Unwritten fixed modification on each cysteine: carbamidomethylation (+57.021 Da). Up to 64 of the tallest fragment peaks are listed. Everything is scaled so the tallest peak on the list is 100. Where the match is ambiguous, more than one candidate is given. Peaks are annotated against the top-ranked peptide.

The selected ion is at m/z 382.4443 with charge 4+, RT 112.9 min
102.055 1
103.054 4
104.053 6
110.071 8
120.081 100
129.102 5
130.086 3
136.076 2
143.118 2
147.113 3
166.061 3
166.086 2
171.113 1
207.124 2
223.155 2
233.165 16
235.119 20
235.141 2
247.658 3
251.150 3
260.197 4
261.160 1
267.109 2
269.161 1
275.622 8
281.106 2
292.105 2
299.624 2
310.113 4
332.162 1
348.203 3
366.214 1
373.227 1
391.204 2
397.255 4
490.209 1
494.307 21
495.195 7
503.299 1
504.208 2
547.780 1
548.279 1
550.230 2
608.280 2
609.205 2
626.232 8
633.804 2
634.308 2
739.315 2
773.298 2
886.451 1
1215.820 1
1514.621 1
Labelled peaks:
F immonium: 120.081
y4: 494.307
internal PH: 235.119
a2: 233.165
H immonium: 110.071
M immonium: 104.053
y1-H2O: 129.102
y3: 397.255
internal GDH: 310.113
y2: 260.197
y1-NH3: 130.086
internal PHL: 348.203
y4^2: 247.658
internal HL: 251.150
y1: 147.113
y11^2 13C: 634.308
y11^2: 633.804
internal HL-CO: 223.155
internal PH-CO: 207.124
internal IG-CO: 143.118
y9^2 13C: 548.279
y9^2: 547.780
b2: 261.160
y7: 886.451
internal NMFP: 490.209
internal IG: 171.113
Rank 1: FIGDHANMFPHLK [99%]
Mods: none
Elemental formula: C71H103N19O17S
Theoretical neutral mass: 1525.7500 Da
Cleavages seen: 7 of 12
Protein: UDP-N-acetylglucosamine--peptide N-acetylglucosaminyltransferase 110 kDa subunit (OGT, O15294)
Location: 704-716
Species: Homo sapiens
Neutral mass: 1525.748 Da

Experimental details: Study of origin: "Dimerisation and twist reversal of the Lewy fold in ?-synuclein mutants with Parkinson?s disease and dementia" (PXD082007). In terms of species, the sample is from Homo sapiens. Digestion was done with trypsin. Ion dissociation was performed by HCD.